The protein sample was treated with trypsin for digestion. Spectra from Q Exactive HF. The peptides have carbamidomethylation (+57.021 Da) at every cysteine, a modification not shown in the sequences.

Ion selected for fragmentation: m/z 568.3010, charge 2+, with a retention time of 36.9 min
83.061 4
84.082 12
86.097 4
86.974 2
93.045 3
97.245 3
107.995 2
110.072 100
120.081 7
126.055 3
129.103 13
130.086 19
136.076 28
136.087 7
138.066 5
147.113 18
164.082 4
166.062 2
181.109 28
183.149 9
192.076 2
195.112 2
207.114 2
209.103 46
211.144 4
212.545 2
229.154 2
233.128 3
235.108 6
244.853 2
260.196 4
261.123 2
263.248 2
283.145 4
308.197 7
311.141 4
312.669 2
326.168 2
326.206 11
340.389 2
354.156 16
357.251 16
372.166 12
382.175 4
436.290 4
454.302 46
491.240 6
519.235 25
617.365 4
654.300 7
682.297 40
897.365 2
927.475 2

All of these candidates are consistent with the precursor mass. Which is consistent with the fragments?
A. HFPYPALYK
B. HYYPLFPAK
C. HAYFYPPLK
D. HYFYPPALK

C: HAYFYPPLK. b and y ion matches: 1 for A, 1 for B, 9 for C and 2 for D.

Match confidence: 0.99
Explained peaks:
110.072	immonium H
454.302	y4
209.103	b2
682.297	b5
181.109	a2
136.076	immonium Y
519.235	b4
130.086	y1-NH3
147.113	y1
354.156	b3-H2O
357.251	y3
129.103	y1-H2O
84.082	immonium K-NH3
372.166	b3
183.149	int(PL-CO)
120.081	immonium F
654.300	a5
308.197	int(PPL)
235.108	int(AY)
491.240	a4
260.196	y2
86.097	immonium L/I
283.145	int(YF-CO)
311.141	int(YF)
436.290	y4-H2O
211.144	int(PL)
382.175	int(AYF)
617.365	y5
233.128	int(YP-CO)
195.112	int(PP)
207.114	int(AY-CO)
261.123	int(YP)